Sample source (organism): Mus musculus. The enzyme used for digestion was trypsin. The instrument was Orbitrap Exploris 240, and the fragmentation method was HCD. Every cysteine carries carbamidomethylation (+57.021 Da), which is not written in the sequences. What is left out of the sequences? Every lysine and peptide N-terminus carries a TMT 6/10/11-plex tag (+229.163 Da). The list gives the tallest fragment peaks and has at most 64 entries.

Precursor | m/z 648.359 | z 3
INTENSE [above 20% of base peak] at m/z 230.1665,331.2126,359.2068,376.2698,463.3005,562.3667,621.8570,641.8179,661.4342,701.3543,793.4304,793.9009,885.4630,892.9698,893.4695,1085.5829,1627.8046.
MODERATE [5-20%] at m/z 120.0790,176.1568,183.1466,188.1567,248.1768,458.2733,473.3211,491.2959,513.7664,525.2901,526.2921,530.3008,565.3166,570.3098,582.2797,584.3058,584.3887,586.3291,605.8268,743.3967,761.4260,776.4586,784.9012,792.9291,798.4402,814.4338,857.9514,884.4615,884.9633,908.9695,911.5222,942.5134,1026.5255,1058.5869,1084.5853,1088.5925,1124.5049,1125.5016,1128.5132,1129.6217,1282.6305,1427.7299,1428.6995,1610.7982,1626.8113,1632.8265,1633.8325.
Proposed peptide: EVQDLAFLDVVSK, carrying a sodium ion in place of a proton (+21.982 Da) at an undetermined site (highly likely, 90%)
Protein's organism: Mus musculus
Assigned peaks: 701.3543 = b4, 230.1665 = cleaved tag, 621.8570 = y9++, 661.4342 = y4, 359.2068 = b1, 463.3005 = y2, 376.2698 = y1, 562.3667 = y3, 331.2126 = a1, 120.0790 = imm(F), 458.2733 = b2, 792.9291 = y12++, 1282.6305 = b9, 586.3291 = b3, 1129.6217 = y8, 743.3967 = y11++, 565.3166 = y8++, 911.5222 = y6, 814.4338 = b5, 1058.5869 = y7, 798.4402 = y5